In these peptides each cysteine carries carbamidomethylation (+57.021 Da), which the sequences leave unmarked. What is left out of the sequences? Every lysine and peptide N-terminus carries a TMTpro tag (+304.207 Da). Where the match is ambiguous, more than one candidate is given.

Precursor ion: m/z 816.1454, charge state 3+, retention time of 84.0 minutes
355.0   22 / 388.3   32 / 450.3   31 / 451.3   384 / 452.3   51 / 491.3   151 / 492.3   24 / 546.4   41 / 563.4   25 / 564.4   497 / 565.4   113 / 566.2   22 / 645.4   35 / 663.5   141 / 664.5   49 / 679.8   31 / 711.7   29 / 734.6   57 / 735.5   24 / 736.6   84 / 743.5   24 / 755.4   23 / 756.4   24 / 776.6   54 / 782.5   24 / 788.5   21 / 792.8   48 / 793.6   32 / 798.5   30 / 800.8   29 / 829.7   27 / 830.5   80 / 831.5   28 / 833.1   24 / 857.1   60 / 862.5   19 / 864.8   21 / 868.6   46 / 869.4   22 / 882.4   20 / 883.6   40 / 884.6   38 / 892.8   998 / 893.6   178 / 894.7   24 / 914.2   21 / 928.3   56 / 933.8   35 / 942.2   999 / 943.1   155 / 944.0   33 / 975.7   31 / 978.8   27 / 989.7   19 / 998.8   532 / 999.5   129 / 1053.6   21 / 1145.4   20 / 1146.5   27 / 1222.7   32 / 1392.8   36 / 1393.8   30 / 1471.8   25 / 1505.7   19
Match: SVPNQPSTNEILQAVLK [0.99]
Chemical formula: C96[13C]14H186N24[15N]4O33
Monoisotopic mass: 2445.4088 Da
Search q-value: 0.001
Protein match: Proteasome adapter and scaffold protein ECM29 (ECPAS, Q5VYK3)
Protein positions: 1606-1622
Observed mass: 2445.414 Da
Stretches of unproven order: S1-V2, P3-Q5, P6-I11
Peak annotations:
y1 451.3
y2 564.4
y3 663.5
y4 734.6
y5 862.5
y6 975.7
b2 491.3
b5 830.5
b11 1471.8
b11^2 736.6
b13^2 857.1
b14^2 892.8
b15^2 942.2
b16^2 998.8
y2-H2O 546.4
y3-H2O 645.4
y1+i 452.3
b2+i 492.3
y2+i 565.4
y3+i 664.5
y4+i 735.5
b5+i 831.5

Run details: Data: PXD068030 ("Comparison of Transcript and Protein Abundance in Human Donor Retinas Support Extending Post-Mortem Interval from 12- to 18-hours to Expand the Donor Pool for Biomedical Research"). The sample was prepared from Homo sapiens. Retina punches were lysed in SDS/TEAB by bead beating and sonication, then S-Trap trypsin digested and TMTpro 16-plex labelled. The mixture was split into 20 online high-pH fractions, then run on low-pH 140-min RP LC on an Orbitrap Eclipse with SPS-MS3. Experimental condition: material: retina (macular punch inferior to fovea); mixed in multiplex: post-mortem interval 12 h and 18 h, 7 donors; fraction: high pH fraction 30% acetonitrile. Digested with trypsin. Note that the data were acquired on Orbitrap Eclipse with CID fragmentation. The fragment scans are low resolution (about ±0.5 m/z).